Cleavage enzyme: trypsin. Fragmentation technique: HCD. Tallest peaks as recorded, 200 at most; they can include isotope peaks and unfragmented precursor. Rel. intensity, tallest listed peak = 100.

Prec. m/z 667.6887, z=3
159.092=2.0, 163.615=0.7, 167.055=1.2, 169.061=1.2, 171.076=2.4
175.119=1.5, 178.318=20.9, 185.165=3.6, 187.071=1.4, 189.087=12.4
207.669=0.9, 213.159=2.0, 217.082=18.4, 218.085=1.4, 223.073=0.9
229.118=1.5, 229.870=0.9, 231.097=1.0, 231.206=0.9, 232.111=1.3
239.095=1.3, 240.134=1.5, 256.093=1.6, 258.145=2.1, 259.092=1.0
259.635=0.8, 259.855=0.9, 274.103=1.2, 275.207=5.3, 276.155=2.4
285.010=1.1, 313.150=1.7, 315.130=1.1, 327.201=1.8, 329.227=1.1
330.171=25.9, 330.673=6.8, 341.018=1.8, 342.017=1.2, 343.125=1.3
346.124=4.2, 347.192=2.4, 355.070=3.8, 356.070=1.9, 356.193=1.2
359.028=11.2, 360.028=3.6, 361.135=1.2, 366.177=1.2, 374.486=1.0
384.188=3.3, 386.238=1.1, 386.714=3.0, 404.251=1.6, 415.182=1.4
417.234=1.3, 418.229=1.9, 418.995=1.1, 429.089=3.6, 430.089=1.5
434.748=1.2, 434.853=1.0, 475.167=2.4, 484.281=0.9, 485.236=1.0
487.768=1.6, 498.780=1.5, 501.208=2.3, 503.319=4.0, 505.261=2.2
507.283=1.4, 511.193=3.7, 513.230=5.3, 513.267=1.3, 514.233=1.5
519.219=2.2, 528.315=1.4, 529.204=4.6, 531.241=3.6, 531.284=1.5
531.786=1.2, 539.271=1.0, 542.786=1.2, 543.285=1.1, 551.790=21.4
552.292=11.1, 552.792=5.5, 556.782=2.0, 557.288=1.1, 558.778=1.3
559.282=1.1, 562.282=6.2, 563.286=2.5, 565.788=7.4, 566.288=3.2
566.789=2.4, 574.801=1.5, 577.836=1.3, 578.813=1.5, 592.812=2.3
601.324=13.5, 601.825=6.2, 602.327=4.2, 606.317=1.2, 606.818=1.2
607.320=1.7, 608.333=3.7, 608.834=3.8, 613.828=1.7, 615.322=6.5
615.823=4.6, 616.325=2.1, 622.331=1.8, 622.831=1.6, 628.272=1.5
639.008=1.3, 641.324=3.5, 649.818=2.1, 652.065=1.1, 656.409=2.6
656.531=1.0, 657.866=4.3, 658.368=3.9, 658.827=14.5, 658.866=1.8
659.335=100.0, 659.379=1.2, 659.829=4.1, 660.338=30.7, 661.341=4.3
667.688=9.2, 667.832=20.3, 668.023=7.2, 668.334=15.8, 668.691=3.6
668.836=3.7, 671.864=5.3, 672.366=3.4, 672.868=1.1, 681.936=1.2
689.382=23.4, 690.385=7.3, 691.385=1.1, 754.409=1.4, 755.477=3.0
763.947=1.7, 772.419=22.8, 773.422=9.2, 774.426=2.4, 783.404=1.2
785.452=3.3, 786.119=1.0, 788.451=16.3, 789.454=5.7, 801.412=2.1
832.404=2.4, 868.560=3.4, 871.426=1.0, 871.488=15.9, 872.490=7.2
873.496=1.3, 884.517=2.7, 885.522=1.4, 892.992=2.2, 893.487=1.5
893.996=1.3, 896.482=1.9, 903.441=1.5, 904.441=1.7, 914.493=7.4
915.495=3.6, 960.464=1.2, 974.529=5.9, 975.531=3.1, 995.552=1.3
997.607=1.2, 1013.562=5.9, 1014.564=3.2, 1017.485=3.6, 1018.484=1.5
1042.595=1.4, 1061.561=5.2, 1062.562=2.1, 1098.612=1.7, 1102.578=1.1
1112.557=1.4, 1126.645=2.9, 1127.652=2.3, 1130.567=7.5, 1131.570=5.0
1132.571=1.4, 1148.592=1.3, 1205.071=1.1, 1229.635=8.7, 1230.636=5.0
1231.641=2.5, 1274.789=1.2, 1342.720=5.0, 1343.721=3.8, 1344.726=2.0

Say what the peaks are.
276.16 = y2 +EK, 347.19 = y3 +A, 418.23 = y4 +A, 505.26 = y5 +S, 562.28 = y6 +G, 659.34 = y7 +P, 330.17 = y7^2+, 772.42 = y8 +L, 386.71 = y8^2+, 871.49 = y9 +V, 1098.61 = y12 +GGI, 763.95 = y16^2+, 892.99 = y18^2+ +EE, 217.08 = b2 +SE, 346.12 = b3 +E, 475.17 = b4 +E, 366.18 = b6^2+ +KK, 832.40 = b7 +T, 903.44 = b8 +A, 960.46 = b9 +G, 1017.49 = b10 +G, 1130.57 = b11 +I, 565.79 = b11^2+, 1229.64 = b12 +V, 615.32 = b12^2+, 1342.72 = b13 +L, 671.86 = b13^2+, 258.15 = y2-H2O, 641.32 = y7-H2O, 754.41 = y8-H2O, 484.28 = y10-NH3^2+, 1112.56 = b11-H2O, 556.78 = b11-H2O^2+, 606.32 = b12-H2O^2+, 783.40 = b16-H2O^2+, 189.09 = a2, 1102.58 = a11, 667.69 = prec^3+, 185.17 = internal IV-CO, 213.16 = internal IV, 231.10 = internal EE-CO, 259.09 = internal EE, 313.15 = internal PGSA, 327.20 = internal GGIV, 384.19 = internal PGSAA, 386.24 = internal EKK, 513.23 = internal PGSAAE, 218.09 = b2 13C, 330.67 = y7^2+ 13C, 514.23 = internal PGSAAE 13C, 557.29 = b11-H2O^2+ 13C, 563.29 = y6 13C, 566.29 = b11^2+ 13C, 566.79 = b11^2+ 13C2, 606.82 = b12-H2O^2+ 13C, 607.32 = b12-H2O^2+ 13C2, 615.82 = b12^2+ 13C, 616.33 = b12^2+ 13C2, 660.34 = y7 13C, 661.34 = y7 13C2, 668.02 = prec^3+ 13C, 672.37 = b13^2+ 13C, 672.87 = b13^2+ 13C2, 773.42 = y8 13C, 774.43 = y8 13C2, 872.49 = y9 13C, 873.50 = y9 13C2, 893.49 = y18^2+ 13C, 894.00 = y18^2+ 13C2, 904.44 = b8 13C, 1018.48 = b10 13C, 1131.57 = b11 13C, 1132.57 = b11 13C2, 1230.64 = b12 13C, 1231.64 = b12 13C2, 1343.72 = b13 13C, 1344.73 = b13 13C2

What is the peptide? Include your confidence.
SEEEKKTAGGIVLPGSAAEK (prob. 0.99)

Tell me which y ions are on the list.
y2, y3, y4, y5, y6, y7, y8, y9, y12, y16 and y18.

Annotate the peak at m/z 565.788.
The peak at m/z 565.788 is assigned to b11^2+, which represents the first 11 residues (SEEEKKTAGGI), charge 2+.